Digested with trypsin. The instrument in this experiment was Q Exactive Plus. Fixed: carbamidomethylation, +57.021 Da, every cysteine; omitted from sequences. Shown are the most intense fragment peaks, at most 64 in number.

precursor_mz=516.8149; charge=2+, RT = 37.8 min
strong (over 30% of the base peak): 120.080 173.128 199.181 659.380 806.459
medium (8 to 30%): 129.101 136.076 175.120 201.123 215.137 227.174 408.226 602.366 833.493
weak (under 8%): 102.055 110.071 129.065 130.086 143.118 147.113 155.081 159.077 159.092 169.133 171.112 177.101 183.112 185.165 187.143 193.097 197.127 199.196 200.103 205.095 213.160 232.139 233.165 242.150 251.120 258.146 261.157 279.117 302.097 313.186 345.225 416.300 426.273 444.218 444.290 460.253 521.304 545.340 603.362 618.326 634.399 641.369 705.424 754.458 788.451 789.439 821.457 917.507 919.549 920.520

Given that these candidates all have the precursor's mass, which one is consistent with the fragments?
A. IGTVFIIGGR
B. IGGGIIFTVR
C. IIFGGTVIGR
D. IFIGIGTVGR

Option C. Matched b and y ions: 4 for A, 3 for B, 10 for C and 6 for D.

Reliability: 0.99
Peak labels:
120.080 Imm-F
143.118 internal-IG-28
159.077 internal-GT
171.112 internal-IG
175.120 y1
185.165 internal-VI-28
199.181 a2
213.160 internal-VI
227.174 b2
232.139 y2
345.225 y3
444.290 y4
545.340 y5
602.366 y6
641.369 y7-18
659.380 y7
788.451 y8-18
789.439 y8-17
806.459 y8
919.549 y9
Probably mixed in: SLGAAIIFNK, 2+, precursor 517.31. Ions: y1 147.113, b2 201.123, b3 258.146, y2 261.157, y3 408.226, y6 705.424, y8 833.493